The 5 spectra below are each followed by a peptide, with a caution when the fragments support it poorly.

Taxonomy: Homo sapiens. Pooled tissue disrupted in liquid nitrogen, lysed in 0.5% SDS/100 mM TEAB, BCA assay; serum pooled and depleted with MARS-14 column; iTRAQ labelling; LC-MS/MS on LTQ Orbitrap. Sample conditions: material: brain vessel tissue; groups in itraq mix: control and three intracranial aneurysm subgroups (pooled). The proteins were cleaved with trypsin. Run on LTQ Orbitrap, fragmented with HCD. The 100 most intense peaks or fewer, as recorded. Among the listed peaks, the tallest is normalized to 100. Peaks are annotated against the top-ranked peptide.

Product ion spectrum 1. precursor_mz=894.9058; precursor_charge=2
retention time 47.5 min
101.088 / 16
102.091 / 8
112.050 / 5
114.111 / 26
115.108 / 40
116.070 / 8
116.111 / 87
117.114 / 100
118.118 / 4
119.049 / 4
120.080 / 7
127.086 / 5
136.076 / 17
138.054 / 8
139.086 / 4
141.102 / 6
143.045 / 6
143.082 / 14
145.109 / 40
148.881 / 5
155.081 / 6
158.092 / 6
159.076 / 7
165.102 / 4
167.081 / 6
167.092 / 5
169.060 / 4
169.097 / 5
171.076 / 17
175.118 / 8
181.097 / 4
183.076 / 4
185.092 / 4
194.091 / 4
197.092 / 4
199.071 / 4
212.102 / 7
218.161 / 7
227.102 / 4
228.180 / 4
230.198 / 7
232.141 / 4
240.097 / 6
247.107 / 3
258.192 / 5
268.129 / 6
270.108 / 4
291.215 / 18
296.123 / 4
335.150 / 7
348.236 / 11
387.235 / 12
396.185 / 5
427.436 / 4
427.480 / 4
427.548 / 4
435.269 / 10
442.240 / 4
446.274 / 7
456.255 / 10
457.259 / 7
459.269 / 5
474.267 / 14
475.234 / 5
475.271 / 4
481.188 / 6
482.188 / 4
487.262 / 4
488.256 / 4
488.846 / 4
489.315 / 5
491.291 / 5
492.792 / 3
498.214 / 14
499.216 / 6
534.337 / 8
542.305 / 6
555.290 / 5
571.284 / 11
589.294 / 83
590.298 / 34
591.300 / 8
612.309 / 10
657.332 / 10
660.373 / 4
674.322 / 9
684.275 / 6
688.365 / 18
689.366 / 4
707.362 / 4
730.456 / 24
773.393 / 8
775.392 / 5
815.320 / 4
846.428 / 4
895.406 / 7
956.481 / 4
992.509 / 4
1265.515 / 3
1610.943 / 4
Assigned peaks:
m/z 175.12: y1 +R
m/z 335.15: y2 +C[Carbamidomethyl]
m/z 498.21: y3 +Y
m/z 684.28: y4 +E[Carbamidomethyl]
m/z 815.32: y5 +M
m/z 258.19: b1 +[iTRAQ4plex]-L
m/z 387.24: b2 +E
m/z 474.27: b3 +S
m/z 589.29: b4 +D
m/z 688.37: b5 +V
m/z 775.39: b6 +S
m/z 846.43: b7 +A
m/z 158.09: y1-NH3
m/z 481.19: y3-NH3
m/z 456.26: b3-H2O
m/z 571.28: b4-H2O
m/z 956.48: b8-H2O
m/z 230.20: a1
m/z 446.27: a3
m/z 136.08: Y immonium
m/z 145.11: cleaved tag
m/z 114.11: reporter ion
m/z 115.11: reporter ion
m/z 116.11: reporter ion
m/z 117.11: reporter ion
m/z 118.12: reporter ion isotope
m/z 475.27: b3 isotope
m/z 499.22: y3 isotope
m/z 590.30: b4 isotope
m/z 591.30: b4 2nd isotope
m/z 689.37: b5 isotope
Leading candidate: [iTRAQ4plex]-LESDVSAQME[Carbamidomethyl]YC[Carbamidomethyl]R 75%
Precursor neutral mass: 1787.797 Da

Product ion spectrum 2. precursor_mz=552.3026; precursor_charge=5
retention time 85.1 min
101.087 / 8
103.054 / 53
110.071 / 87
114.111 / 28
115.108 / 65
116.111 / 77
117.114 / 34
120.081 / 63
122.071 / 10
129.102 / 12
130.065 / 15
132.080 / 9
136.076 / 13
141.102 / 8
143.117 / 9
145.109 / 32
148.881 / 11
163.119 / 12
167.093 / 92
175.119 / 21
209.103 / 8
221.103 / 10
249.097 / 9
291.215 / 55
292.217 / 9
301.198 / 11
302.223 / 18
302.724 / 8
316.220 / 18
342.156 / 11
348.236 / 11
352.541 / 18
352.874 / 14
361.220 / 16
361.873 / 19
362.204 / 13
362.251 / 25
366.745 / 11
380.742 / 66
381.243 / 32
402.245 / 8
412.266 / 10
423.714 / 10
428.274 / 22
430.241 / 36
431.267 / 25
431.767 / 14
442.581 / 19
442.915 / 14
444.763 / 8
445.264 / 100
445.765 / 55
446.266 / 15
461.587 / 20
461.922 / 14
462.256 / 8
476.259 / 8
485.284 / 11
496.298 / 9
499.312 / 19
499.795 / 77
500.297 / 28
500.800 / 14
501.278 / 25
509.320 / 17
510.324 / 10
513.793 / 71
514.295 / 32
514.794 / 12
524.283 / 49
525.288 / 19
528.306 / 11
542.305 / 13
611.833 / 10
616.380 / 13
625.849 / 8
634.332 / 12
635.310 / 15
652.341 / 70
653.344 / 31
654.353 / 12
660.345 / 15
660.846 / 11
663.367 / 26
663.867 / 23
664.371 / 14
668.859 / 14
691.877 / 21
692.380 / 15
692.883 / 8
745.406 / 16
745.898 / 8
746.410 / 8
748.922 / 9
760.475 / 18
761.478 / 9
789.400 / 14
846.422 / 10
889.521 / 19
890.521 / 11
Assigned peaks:
m/z 175.12: y1 +R
m/z 361.22: y3 +SV
m/z 524.28: y4 +Y
m/z 652.34: y5 +Q
m/z 846.42: y6 +H[Carbamidomethyl]
m/z 423.71: y6++
m/z 660.35: y10++
m/z 745.41: y12++ +GI
m/z 316.22: b3++ +[iTRAQ4plex]-TK[iTRAQ4plex]L
m/z 760.48: b4 +E
m/z 380.74: b4++
m/z 889.52: b5 +E
m/z 445.26: b5++
m/z 513.79: b6++ +H
m/z 663.37: b9++ +LEG
m/z 442.58: b9+++
m/z 634.33: y5-H2O
m/z 635.31: y5-NH3
m/z 625.85: b8-H2O++
m/z 342.16: internal-FH[Carbamidomethyl]
m/z 110.07: H immonium
m/z 120.08: F immonium
m/z 136.08: Y immonium
m/z 145.11: cleaved tag
m/z 114.11: reporter ion
m/z 115.11: reporter ion
m/z 116.11: reporter ion
m/z 117.11: reporter ion
m/z 381.24: b4++ isotope
m/z 442.92: b9+++ isotope
m/z 445.77: b5++ isotope
m/z 446.27: b5++ 2nd isotope
m/z 514.30: b6++ isotope
m/z 514.79: b6++ 2nd isotope
m/z 525.29: y4 isotope
m/z 653.34: y5 isotope
m/z 654.35: y5 2nd isotope
m/z 660.85: y10++ isotope
m/z 663.87: b9++ isotope
m/z 664.37: b9++ 2nd isotope
m/z 761.48: b4 isotope
m/z 890.52: b5 isotope
Leading candidate: [iTRAQ4plex]-TK[iTRAQ4plex]LEEHLEGIVNIFH[Carbamidomethyl]QYSVR 90%
Protein: Protein S100-A12 (S100A12, P80511) | Species: Homo sapiens | Precursor neutral mass: 2756.477 Da

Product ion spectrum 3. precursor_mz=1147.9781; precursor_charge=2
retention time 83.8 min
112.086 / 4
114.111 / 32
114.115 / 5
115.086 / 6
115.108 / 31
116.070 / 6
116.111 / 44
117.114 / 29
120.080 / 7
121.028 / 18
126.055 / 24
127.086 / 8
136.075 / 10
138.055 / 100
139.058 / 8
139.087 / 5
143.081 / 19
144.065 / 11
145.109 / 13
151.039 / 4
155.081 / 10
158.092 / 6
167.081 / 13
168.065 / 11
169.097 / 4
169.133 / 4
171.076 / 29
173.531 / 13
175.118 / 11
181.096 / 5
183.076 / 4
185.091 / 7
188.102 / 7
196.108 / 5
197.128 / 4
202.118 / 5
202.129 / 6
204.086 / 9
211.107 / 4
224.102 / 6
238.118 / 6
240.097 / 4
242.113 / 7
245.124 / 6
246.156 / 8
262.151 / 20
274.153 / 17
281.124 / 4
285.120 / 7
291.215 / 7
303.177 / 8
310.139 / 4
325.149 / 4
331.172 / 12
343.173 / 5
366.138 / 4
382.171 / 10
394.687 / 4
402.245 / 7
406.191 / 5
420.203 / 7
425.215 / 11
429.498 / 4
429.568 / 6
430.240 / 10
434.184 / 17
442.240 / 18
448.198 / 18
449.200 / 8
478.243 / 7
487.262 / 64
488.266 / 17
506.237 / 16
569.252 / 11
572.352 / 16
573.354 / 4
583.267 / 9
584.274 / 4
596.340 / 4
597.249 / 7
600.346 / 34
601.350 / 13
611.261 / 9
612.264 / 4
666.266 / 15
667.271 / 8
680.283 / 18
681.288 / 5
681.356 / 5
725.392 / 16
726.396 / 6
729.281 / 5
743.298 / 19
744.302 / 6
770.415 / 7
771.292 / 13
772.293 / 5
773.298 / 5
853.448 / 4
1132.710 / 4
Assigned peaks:
m/z 175.12: y1 +R
m/z 262.15: y2 +S
m/z 274.15: b1 +[iTRAQ4plex]-E
m/z 448.20: b2 +C[Propionamide]
m/z 611.26: b3 +Y
m/z 771.29: b4 +C[Carbamidomethyl]
m/z 158.09: y1-NH3
m/z 245.12: y2-NH3
m/z 246.16: a1
m/z 420.20: a2
m/z 583.27: a3
m/z 743.30: a4
m/z 112.09: R-NH3 immonium
m/z 120.08: F immonium
m/z 136.08: Y immonium
m/z 145.11: cleaved tag
m/z 114.11: reporter ion
m/z 114.12: reporter ion
m/z 115.11: reporter ion
m/z 116.11: reporter ion
m/z 117.11: reporter ion
m/z 449.20: b2 isotope
m/z 584.27: a3 isotope
m/z 612.26: b3 isotope
m/z 744.30: a4 isotope
m/z 772.29: b4 isotope
m/z 773.30: b4 2nd isotope
Leading candidate: [iTRAQ4plex]-EC[Propionamide]YC[Carbamidomethyl]PPDFPSALYC[Carbamidomethyl]DSR 40%
Precursor neutral mass: 2293.942 Da

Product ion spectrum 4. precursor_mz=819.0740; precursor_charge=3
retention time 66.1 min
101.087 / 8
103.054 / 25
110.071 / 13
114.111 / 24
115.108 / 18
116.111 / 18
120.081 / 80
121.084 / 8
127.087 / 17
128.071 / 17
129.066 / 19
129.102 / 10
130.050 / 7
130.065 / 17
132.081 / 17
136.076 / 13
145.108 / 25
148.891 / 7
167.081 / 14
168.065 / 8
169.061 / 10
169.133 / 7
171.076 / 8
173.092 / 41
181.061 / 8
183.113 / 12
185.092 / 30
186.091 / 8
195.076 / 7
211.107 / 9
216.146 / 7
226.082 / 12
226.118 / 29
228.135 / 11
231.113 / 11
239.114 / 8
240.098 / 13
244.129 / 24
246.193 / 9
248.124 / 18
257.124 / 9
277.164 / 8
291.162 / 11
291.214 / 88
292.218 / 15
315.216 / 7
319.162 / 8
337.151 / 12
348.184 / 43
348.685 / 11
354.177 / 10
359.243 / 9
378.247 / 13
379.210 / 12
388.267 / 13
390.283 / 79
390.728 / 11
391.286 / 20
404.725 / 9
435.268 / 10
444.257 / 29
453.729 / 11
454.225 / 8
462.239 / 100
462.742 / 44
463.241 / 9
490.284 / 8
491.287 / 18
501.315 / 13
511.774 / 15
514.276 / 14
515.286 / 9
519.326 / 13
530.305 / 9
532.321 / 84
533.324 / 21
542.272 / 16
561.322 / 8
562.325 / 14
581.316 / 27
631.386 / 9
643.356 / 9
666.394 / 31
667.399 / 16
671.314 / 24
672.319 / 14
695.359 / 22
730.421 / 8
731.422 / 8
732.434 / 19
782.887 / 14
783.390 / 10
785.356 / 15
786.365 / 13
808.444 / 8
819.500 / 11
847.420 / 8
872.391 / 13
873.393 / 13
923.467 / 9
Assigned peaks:
m/z 291.21: y1 +K[iTRAQ4plex]
m/z 390.28: y2 +V
m/z 519.33: y3 +E
m/z 666.39: y4 +F
m/z 216.15: b1 +[iTRAQ4plex]-A
m/z 379.21: b2 +Y
m/z 542.27: b3 +Y
m/z 671.31: b4 +E
m/z 785.36: b5 +N
m/z 872.39: b6 +S
m/z 501.32: y3-H2O
m/z 514.28: a3
m/z 354.18: internal-PQQ
m/z 120.08: F immonium
m/z 136.08: Y immonium
m/z 145.11: cleaved tag
m/z 114.11: reporter ion
m/z 115.11: reporter ion
m/z 116.11: reporter ion
m/z 121.08: F immonium isotope
m/z 292.22: y1 isotope
m/z 391.29: y2 isotope
m/z 667.40: y4 isotope
m/z 672.32: b4 isotope
m/z 786.37: b5 isotope
m/z 873.39: b6 isotope
Leading candidate: [iTRAQ4plex]-AYYENSPQQVFSTEFEVK[iTRAQ4plex] isolated at M+1 99%
Protein: Complement C3 (C3, P01024) | Species: Homo sapiens | Precursor neutral mass: 2454.200 Da (M+1 peak)

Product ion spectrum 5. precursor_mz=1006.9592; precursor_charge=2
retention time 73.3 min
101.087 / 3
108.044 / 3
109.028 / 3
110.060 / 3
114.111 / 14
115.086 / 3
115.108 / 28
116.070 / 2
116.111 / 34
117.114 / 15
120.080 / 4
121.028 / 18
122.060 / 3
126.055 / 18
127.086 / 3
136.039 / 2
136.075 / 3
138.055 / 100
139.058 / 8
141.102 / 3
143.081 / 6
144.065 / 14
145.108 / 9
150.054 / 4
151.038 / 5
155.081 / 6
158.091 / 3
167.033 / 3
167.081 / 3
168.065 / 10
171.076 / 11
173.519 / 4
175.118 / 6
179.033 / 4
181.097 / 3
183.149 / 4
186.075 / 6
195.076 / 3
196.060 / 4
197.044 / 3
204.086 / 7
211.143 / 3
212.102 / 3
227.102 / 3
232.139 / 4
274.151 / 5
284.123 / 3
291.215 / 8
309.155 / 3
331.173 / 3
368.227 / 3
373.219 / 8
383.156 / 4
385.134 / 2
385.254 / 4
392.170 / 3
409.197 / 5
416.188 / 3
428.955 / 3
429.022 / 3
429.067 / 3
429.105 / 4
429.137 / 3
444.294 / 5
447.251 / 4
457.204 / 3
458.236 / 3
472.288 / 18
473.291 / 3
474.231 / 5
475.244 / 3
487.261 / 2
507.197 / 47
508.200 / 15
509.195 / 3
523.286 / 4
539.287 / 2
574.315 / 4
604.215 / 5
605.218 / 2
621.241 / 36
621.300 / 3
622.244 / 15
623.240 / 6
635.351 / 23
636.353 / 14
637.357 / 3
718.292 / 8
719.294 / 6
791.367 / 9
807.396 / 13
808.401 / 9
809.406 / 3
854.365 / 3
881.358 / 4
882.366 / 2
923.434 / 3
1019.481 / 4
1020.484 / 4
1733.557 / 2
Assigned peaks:
m/z 175.12: y1 +R
m/z 385.25: y3 +PL
m/z 472.29: y4 +S
m/z 635.35: y5 +Y
m/z 807.40: y7 +GD
m/z 1019.48: y9 +PN[Deamidated]
m/z 232.14: b1 +[iTRAQ4plex]-S
m/z 392.17: b2 +C[Carbamidomethyl]
m/z 507.20: b3 +D
m/z 621.24: b4 +N
m/z 718.29: b5 +P
m/z 881.36: b6 +Y
m/z 158.09: y1-NH3
m/z 368.23: y3-NH3
m/z 604.22: b4-NH3
m/z 385.13: internal-PN[Deamidated]GD
m/z 136.08: Y immonium
m/z 145.11: cleaved tag
m/z 114.11: reporter ion
m/z 115.11: reporter ion
m/z 116.11: reporter ion
m/z 117.11: reporter ion
m/z 473.29: y4 isotope
m/z 508.20: b3 isotope
m/z 605.22: b4-NH3 isotope
m/z 622.24: b4 isotope
m/z 636.35: y5 isotope
m/z 637.36: y5 2nd isotope
m/z 719.29: b5 isotope
m/z 808.40: y7 isotope
m/z 809.41: y7 2nd isotope
m/z 882.37: b6 isotope
m/z 1020.48: y9 isotope
Leading candidate: [iTRAQ4plex]-SC[Carbamidomethyl]DNPYIPN[Deamidated]GDYSPLR 90%
Protein: Complement factor H (CFH, P08603) | Species: Homo sapiens | Precursor neutral mass: 2011.904 Da